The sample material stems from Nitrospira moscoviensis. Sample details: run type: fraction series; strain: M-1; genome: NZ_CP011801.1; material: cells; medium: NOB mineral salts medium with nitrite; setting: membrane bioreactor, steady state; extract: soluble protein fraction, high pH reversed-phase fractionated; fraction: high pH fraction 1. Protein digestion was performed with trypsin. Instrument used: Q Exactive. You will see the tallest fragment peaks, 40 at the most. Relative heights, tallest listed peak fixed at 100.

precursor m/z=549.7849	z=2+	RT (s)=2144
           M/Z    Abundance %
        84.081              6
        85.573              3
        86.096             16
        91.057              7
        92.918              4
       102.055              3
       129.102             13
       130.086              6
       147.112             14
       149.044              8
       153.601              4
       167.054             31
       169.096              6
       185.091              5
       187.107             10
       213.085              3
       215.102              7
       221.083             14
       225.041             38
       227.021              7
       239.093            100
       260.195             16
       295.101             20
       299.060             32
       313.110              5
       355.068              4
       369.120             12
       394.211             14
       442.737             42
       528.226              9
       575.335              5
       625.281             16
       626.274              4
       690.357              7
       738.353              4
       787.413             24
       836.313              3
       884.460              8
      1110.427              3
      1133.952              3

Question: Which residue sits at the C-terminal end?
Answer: K = lysine.

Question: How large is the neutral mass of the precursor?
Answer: 1097.555 Da, the result of (m/z minus 1.00728) times 2.

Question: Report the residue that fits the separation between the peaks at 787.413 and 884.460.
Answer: The separation is 97.047, consistent with proline (P) at residue mass 97.053.

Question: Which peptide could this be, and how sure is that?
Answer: VDPPDSVEIK
Reliability: almost certain, 99%

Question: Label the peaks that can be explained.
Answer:
84.081,K-NH3 immonium
86.096,L/I immonium
102.055,E immonium
129.102,y1-H2O+
130.086,y1-NH3+
147.112,y1+
187.107,a2+
215.102,b2+
260.195,y2+
394.211,y7++
442.737,y8++
528.226,int PDSVE
575.335,y5+
625.281,int PPDSVE
690.357,y6+
787.413,y7+
884.460,y8+

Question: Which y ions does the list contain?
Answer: y1, y2, y5, y6, y7 and y8.

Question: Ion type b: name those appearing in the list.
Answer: b2.

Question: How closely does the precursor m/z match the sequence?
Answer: Computed m/z 549.7875, giving -4.7 ppm error.

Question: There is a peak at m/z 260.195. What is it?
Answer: The signal at m/z 260.195 is annotated y2+: the last 2 residues (IK), charge 1+.